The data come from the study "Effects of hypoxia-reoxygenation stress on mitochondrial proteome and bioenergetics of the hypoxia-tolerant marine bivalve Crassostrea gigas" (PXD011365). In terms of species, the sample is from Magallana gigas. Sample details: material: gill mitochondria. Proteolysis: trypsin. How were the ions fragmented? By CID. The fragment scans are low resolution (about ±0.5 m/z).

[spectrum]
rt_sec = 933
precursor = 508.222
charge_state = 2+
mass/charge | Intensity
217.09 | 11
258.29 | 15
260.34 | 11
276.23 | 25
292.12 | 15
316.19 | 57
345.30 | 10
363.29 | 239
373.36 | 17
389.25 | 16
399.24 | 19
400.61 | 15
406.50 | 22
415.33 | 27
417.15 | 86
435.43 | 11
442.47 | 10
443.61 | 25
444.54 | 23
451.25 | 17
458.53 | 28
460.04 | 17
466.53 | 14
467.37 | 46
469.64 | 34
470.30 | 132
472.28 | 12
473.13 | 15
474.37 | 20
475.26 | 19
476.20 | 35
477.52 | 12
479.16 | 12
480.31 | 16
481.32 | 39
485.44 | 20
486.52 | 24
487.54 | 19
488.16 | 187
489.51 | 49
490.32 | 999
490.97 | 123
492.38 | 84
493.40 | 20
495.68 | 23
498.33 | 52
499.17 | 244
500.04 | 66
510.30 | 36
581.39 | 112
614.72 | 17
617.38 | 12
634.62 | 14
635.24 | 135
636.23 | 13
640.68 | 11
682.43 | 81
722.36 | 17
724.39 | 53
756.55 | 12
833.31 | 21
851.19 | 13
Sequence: EGM[Oxidation]TAFSEK
Posterior probability: 99%
Next best: none
Mods: oxidation on M3; Molecular formula: C42H66N10O17S; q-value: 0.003; Organism: Magallana gigas; Measured neutral mass: 1014.429 Da; Order not fixed by the main ion series: E1-G2, E8-K9
Annotation: y2 (276.23) | b3-H2O (316.19) | y3 (363.29) | y7 2+ (415.33) | b4-H2O (417.15) | b5-H2O (488.16) | y4-H2O (492.38) | prec-H2O 2+ (499.17) | y4 (510.30) | y5 (581.39) | b6-H2O (635.24) | b6-H2O M+1 (636.23) | y6 (682.43)